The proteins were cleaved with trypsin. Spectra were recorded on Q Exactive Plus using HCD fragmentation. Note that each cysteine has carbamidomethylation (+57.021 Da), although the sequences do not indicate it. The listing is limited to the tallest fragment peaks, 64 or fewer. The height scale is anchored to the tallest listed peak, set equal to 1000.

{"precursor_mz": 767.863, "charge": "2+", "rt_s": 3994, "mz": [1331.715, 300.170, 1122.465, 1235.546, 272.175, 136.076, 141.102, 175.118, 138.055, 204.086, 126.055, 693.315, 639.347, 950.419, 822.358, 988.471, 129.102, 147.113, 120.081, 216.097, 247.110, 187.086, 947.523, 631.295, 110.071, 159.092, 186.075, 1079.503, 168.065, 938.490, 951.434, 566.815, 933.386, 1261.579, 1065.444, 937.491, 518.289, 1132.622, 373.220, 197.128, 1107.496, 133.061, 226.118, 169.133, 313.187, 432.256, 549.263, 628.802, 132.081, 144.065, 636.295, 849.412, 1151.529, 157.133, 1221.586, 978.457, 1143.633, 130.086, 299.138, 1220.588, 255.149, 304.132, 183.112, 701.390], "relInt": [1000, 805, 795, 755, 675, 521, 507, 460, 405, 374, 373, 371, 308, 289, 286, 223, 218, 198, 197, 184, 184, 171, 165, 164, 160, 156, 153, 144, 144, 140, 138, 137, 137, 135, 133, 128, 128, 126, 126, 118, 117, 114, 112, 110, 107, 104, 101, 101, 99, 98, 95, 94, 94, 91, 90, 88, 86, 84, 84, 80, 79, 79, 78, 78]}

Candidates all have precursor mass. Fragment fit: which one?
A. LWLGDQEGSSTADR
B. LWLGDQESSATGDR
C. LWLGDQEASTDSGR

Select A (LWLGDQEGSSTADR).

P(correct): 0.99
Peaks accounted for: 159.092 -> immonium W, 175.118 -> y1, 272.175 -> a2, 300.170 -> b2, 549.263 -> y5, 636.295 -> y6, 693.315 -> y7, 822.358 -> y8, 933.386 -> y9-NH3, 950.419 -> y9, 1065.444 -> y10, 1122.465 -> y11, 1235.546 -> y12